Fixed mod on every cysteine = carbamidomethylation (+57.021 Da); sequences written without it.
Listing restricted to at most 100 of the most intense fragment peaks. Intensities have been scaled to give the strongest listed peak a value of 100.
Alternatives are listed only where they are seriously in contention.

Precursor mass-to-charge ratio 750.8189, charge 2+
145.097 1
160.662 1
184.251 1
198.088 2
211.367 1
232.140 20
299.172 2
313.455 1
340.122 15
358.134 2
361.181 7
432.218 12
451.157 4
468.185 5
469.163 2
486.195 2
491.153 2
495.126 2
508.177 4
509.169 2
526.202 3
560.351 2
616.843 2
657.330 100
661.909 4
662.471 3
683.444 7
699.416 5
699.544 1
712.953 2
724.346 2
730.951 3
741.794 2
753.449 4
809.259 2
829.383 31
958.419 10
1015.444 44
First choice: EGGNQGEGDPQAEGR
Confidence in the match: 99%
Chemical formula: C57H89N21O27
Calculated mass: 1499.6237 Da
Mass error: -0.3 ppm
Share of listed intensity explained: 79%
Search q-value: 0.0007
From protein: Protein phosphatase 1F (PPM1F, P49593)
Protein positions: 421-435
Taxon: Homo sapiens
Neutral mass: 1499.623 Da
Residues the ladder does not order: E1-N4, G8-D9, P10-Q11, G14-R15
Peaks accounted for:
y2	232.14
y3	361.18
y4	432.22
y6	657.33
y8	829.38
y9	958.42
y10	1015.44
b4	358.13
b5	486.20
b4-H2O	340.12
b5-H2O	468.19
b5-NH3	469.16

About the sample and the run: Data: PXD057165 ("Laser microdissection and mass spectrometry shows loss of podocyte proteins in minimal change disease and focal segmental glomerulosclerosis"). Organism(s): Homo sapiens. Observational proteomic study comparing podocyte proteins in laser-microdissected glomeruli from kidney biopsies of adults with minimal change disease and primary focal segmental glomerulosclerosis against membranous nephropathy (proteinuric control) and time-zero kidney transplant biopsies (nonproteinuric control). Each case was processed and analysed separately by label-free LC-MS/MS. The sample: material: kidney glomeruli (laser-microdissected, FFPE biopsy); clinical group: membranous nephropathy. Protease: trypsin. Mass spectrometer used: Q Exactive.